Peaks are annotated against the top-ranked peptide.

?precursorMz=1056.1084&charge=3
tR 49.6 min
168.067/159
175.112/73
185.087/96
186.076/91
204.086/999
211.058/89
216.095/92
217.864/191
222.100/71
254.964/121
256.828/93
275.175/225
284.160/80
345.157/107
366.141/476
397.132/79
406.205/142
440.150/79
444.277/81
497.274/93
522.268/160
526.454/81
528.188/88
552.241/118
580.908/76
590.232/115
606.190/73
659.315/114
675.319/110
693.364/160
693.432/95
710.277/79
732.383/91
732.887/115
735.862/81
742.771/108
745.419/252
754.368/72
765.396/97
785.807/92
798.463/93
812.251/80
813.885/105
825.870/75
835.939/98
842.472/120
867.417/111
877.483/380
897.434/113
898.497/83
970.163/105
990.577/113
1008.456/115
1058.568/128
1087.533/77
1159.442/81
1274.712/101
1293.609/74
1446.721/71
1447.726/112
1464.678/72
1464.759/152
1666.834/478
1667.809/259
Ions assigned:
- ox HexNAc-2H2O, 168.067
- ox HexNAc-H2O, 186.076
- ox HexNAc, 204.086
- b2, 216.095
- y3, 275.175
- ox HexHexNAc, 366.141
- y4, 406.205
- ox Hex2HexNAc, 528.188
- y7, 693.364
- Y0^2, 732.383
- Y0^2 13C, 732.887
- b8-NH3, 754.368
- y9, 877.483
- y10, 990.577
- b11, 1058.568
- Y1, 1666.834
Plausible peptides: {"QSNGSIAIISSMAGK carrying about 1703 Da of N-glycan of unsettled composition": "90%"}

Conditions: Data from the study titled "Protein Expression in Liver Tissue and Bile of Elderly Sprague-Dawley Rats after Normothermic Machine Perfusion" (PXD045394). Origin (species): Rattus norvegicus. The study asks how donor age affects liver graft quality during normothermic ex vivo machine perfusion. Livers from 3- and 12-month-old rats were either perfused for 6 hours at 37 °C or kept in static cold storage as reference (6 per group). Liver tissue and bile after perfusion were analysed by label-free proteomics. Sample conditions: strain: Sprague-Dawley; material: liver tissue. Cleavage enzyme: trypsin. MS used: impact II.